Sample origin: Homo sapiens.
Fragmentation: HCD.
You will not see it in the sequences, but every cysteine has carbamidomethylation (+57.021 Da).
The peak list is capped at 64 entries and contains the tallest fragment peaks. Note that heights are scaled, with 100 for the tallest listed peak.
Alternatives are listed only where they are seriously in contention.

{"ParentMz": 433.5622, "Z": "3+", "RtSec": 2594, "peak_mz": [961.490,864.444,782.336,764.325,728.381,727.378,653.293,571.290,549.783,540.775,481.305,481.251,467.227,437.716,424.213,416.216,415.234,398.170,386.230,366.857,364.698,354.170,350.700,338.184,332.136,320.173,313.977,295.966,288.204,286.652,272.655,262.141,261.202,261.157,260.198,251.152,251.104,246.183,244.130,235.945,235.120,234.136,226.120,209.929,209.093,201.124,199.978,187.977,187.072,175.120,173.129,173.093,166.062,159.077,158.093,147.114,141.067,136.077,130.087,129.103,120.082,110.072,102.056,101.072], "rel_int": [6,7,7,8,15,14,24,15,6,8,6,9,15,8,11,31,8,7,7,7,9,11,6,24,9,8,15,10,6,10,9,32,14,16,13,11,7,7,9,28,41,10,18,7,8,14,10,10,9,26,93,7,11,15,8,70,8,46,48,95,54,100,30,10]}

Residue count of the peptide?
Its length is 11 residues.

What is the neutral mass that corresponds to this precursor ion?
It comes to 1297.665 Da, via (m/z − 1.00728) × 3.

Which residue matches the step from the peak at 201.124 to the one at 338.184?
That is a gap of 137.060, so it matches histidine (H) (residue mass 137.059).

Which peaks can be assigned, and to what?
Imm-H 110.072
y1-H2O 129.103
a2 173.129
y1 147.114
Imm-F 120.082
y1-NH3 130.087
Imm-Y 136.077
int. HP 235.120
b3 338.184
y2 261.157
b7 728.381
y4 571.290
y6 727.378
b2 201.124
int. LH 251.152
b5^2+ 286.652
y2-NH3 244.130
b7^2+ 364.698
y8^2+ 481.251
b3-H2O 320.173
y9^3+ 366.857
y7 864.444
y9^2+ 549.783
y8 961.490

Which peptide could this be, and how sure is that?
{"SLHPHGVFYNK": "99%"}